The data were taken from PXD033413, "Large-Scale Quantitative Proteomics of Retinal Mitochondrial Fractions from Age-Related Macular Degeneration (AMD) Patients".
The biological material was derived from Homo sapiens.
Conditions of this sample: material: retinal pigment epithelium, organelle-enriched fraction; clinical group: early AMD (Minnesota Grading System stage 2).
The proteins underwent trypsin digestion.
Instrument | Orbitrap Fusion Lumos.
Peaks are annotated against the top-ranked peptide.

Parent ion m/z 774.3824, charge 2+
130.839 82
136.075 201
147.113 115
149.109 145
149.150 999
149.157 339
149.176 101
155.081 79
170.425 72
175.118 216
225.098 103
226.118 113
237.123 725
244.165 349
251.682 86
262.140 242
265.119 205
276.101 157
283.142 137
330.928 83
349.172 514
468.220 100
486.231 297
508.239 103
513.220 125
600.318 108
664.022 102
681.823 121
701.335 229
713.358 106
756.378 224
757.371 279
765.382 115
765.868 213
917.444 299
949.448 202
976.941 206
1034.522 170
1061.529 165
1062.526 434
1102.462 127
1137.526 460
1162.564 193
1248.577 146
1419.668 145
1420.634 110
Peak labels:
147.113,y1
262.140,y2
349.172,y3
486.231,y4
713.358,y6
917.444,y8
1137.526,y10
681.823,y12++
1419.668,y13
949.448,b9
1062.526,b10
701.335,b13++
468.220,y4-H2O
1248.577,y11-NH3
765.382,prec-H2O++
765.868,prec-NH3++
155.081,GP internal
225.098,HS internal
226.118,PQ internal
283.142,GPQ internal
136.075,Y immonium
Best hit: KGPQGYGFNLHSDK
Chance of being right: 99%
Next best: nothing close
Chemical formula: C69H102N20O21
Theoretical neutral mass: 1546.7528 Da
Precursor mass error: -1.7 ppm
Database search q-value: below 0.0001
From protein: Na(+)/H(+) exchange regulatory cofactor NHE-RF2 (NHERF2, Q15599)
Protein positions: 156-169
Precursor neutral mass: 1546.750 Da
Residues whose order the peaks leave open: P3-Q4, G5-Y6, G7-F8